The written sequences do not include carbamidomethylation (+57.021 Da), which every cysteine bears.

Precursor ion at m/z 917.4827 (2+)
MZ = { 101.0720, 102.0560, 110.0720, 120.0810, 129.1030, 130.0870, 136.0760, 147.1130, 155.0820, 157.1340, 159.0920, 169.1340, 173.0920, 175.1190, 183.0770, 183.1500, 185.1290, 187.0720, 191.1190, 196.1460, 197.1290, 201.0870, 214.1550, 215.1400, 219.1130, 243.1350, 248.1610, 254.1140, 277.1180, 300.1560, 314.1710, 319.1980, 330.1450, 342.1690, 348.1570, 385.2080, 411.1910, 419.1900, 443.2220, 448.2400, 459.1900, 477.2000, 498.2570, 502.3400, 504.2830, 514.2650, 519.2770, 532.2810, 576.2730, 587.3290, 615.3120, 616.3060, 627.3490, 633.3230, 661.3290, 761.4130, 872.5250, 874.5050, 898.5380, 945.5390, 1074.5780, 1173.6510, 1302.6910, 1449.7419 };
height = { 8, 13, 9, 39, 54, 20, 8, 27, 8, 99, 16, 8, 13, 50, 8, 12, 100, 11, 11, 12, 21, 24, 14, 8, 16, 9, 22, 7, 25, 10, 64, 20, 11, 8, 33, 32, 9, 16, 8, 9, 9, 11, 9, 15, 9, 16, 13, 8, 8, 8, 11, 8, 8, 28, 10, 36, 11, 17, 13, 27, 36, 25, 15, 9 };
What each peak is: y1 +K (147.1130), y2 +T (248.1610), y3 +A (319.1980), y4 +E (448.2400), y5 +A (519.2770), y6 +N (633.3230), y7 +K (761.4130), y8 +I (874.5050), y9 +A (945.5390), y10 +E (1074.5780), y11 +V (1173.6510), y11 2+ (587.3290), y12 +E (1302.6910), b2 +AI (185.1290), b3 +E (314.1710), b4 +A (385.2080), b5 +F (532.2810), y1-H2O (129.1030), y1-NH3 (130.0870), y6-H2O (615.3120), b5-H2O (514.2650), a2 (157.1340), a5 (504.2830), int. AT-H2O (155.0820), int. AT (173.0920), int. EA-H2O (183.0770), int. AF-CO (191.1190), int. EA (201.0870), int. IE-CO (215.1400), int. AF (219.1130), int. IE (243.1350), int. FE (277.1180), int. VEA (300.1560), int. EAF-H2O (330.1450), int. EAF (348.1570), int. KNAE (443.2220), int. EAFE (477.2000), imm(E) (102.0560), imm(F) (120.0810)
Putative peptide: AIEAFEVEAIKNAEATK - secure
Theoretical neutral mass: 1832.9520 Da; Precursor mass error: -0.6 ppm; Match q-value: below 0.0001; Protein: ATP synthase subunit d, mitochondrial (atp7, Q7SI16); Protein's organism: Neurospora crassa; Neutral mass: 1832.951 Da; Order not fixed by the main ion series: A1-I2

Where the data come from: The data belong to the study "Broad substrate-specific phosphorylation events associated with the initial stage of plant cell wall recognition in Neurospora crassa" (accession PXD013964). The specimen is from Neurospora crassa. Experimental condition: strain: FGSC 2489; genotype: wild type; medium: Vogel's salts, pre-grown on 2% sucrose; treatment: D-galacturonic acid + L-rhamnose; dose: 1 mM each; time: 2 minute. Proteins were proteolysed with trypsin. The mass spectrometer was Q Exactive.